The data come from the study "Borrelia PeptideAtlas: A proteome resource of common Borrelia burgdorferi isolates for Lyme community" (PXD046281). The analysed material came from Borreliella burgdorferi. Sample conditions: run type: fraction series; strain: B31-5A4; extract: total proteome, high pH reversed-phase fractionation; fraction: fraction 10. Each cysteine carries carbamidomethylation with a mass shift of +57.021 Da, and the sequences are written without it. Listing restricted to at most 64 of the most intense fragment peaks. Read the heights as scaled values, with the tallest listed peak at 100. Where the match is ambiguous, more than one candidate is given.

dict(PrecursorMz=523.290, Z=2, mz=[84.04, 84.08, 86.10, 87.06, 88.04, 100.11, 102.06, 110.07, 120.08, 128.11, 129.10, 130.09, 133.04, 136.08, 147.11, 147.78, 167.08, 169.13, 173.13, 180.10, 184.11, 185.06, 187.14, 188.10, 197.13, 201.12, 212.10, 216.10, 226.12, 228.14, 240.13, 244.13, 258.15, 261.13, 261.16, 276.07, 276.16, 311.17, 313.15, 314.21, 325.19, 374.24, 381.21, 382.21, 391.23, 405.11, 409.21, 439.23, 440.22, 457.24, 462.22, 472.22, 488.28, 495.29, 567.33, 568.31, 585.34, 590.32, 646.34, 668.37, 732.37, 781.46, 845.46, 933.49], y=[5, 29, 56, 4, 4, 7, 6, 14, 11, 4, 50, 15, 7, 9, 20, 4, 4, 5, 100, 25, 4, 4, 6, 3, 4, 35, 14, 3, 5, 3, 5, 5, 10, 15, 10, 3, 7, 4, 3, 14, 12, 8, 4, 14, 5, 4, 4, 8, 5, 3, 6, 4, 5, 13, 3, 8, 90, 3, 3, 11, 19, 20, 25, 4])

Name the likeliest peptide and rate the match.
SILM[Oxidation]PNLNK
Estimated confidence: firm
Runners-up: none

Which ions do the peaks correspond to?
y1 (147.11); y2 (261.16); y3 (374.24); y4 (488.28); y5 (585.34); y6 (732.37); y7 (845.46); b2 (201.12); b3 (314.21); y1-H2O (129.10); y1-NH3 (130.09); y2-NH3 (244.13); y5-NH3 (568.31); y6-CH4SO (668.37); y7-CH4SO (781.46); a2 (173.13); internal PN-CO (184.11); internal PN (212.10); internal NL (228.14); internal LM[Oxidation] (261.13); internal PNL (325.19); internal PNLN (439.23); internal LM[Oxidation]PN (472.22); immonium K-NH3 (84.08); immonium L/I (86.10); immonium N (87.06)

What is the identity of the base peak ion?
The ion at m/z 173.13 is a2, corresponding to the first 2 residues (SI), charge 1+, minus CO.

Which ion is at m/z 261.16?
The ion y2 accounts for m/z 261.16: the last 2 residues (NK), charge 1+.

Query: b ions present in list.
b2 and b3.

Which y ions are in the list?
y1, y2, y3, y4, y5, y6 and y7.